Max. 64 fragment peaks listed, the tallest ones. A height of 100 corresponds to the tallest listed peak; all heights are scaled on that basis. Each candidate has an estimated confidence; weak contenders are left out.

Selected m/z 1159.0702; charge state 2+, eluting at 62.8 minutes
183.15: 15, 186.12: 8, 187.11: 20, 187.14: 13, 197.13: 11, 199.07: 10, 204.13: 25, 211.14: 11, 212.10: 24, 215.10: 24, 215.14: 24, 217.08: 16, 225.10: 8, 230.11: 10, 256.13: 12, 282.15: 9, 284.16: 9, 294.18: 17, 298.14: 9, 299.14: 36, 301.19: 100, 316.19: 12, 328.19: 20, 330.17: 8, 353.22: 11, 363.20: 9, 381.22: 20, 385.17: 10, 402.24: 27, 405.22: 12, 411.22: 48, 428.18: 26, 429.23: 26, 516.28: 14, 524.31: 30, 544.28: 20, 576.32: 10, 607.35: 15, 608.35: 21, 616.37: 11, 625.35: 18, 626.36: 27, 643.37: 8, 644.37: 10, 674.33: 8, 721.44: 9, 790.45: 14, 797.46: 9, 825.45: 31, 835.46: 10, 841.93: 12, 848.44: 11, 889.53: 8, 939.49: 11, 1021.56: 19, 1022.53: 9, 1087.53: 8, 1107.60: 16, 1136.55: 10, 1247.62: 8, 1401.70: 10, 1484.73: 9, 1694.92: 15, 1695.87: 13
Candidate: [Carbamyl]-SVSELPIM[Oxidation]HQDWLNGKEFK - 35% / other - 65%
Observed mass: 2316.126 Da
Peak annotations:
m/z 212.10: b2-H2O
m/z 230.11: b2
m/z 294.18: y2
m/z 299.14: b3-H2O
m/z 405.22: y3-H2O
m/z 428.18: b4-H2O
m/z 608.35: y5
m/z 835.46: y7
m/z 1021.56: y8
m/z 1136.55: y9
m/z 1247.62: y10-NH3
m/z 1401.70: y11
m/z 1484.73: y12-CH4SO

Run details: Protease used: trypsin. The measurements used Q Exactive as the mass spectrometer and HCD for fragmentation.